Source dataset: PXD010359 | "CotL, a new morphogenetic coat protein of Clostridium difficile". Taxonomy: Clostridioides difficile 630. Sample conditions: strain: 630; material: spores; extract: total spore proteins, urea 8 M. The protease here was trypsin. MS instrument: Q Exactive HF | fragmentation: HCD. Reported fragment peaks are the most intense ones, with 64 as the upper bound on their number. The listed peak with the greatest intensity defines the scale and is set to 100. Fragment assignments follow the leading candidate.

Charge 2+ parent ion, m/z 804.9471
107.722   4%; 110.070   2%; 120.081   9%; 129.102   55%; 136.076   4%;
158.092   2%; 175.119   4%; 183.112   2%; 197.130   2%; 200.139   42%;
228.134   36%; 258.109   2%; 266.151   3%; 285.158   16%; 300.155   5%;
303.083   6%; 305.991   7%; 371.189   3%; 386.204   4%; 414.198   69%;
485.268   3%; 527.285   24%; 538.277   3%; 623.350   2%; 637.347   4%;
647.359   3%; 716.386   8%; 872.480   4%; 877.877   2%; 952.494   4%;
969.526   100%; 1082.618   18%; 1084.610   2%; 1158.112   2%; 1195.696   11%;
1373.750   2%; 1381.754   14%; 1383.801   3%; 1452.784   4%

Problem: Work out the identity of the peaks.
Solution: 175.119 [y1 +R], 716.386 [y6], 872.480 [y8 +GV], 969.526 [y9 +P], 485.268 [y9^2], 1082.618 [y10 +L], 1195.696 [y11 +L], 1381.754 [y13 +GE], 1452.784 [y14 +A], 228.134 [b2 +[Carbamidomethyl]-VA], 285.158 [b3 +G], 414.198 [b4 +E], 527.285 [b5 +L], 158.092 [y1-NH3], 952.494 [y9-NH3], 129.102 [a1], 200.139 [a2], 386.204 [a4], 258.109 [internal AGE], 300.155 [internal GEL], 538.277 [internal PGVFH], 637.347 [internal PGVFHV], 110.070 [imm(H)], 120.081 [imm(F)]

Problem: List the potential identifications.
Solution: [Carbamidomethyl]-VAGELLPGVFHVSAR 0.85

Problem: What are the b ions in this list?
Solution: b2, b3, b4 and b5.

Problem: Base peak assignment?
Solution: The peak at m/z 969.526 is assigned to y9, which represents the last 9 residues (PGVFHVSAR), charge 1+.

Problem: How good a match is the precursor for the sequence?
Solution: The calculated m/z equals 804.9465; accordingly, the error equals +0.8 ppm.

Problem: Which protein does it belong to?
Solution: Pyruvate:ferredoxin oxidoreductase (pfo, Q183B6), residues 100 to 114.